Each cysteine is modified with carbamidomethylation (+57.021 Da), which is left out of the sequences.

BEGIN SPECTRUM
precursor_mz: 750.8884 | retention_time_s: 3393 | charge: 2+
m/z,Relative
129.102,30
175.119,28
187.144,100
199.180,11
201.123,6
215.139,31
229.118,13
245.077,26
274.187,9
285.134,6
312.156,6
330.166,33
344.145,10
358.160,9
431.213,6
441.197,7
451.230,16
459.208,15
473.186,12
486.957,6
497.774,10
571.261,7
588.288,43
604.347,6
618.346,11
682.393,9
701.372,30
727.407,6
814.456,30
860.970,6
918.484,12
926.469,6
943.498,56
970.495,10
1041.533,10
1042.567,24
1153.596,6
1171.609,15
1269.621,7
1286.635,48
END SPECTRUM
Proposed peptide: TLDEVELIHFER - almost certain
Error: +0.2 ppm
Share of listed intensity explained: 81%
Species: Homo sapiens
Measured neutral mass: 1499.762 Da
What each peak is: y(1) = 175.12; a(2) = 187.14; int LD-CO = 201.12; b(2) = 215.14; int LD = 229.12; int DE = 245.08; int HF = 285.13; b(3)-H2O = 312.16; b(3) = 330.17; int DEV = 344.15; int LDE = 358.16; a(4) = 431.21; b(4)-H2O = 441.20; y(3) = 451.23; b(4) = 459.21; int DEVE = 473.19; y(4)-NH3 = 571.26; y(4) = 588.29; y(5) = 701.37; y(6) = 814.46; y(7)-NH3 = 926.47; y(7) = 943.50; y(8) = 1042.57; y(9)-H2O = 1153.60; y(9) = 1171.61; y(10)-NH3 = 1269.62; y(10) = 1286.64

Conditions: The origin of the sample is Homo sapiens. Experimental condition: clinical group: histologically normal; time: fetal; material: ovary; extract: basic reversed-phase peptide fractionation; method: basic reversed-phase fractionation, LTQ Orbitrap Elite; fraction: 06. Ion dissociation was performed by HCD.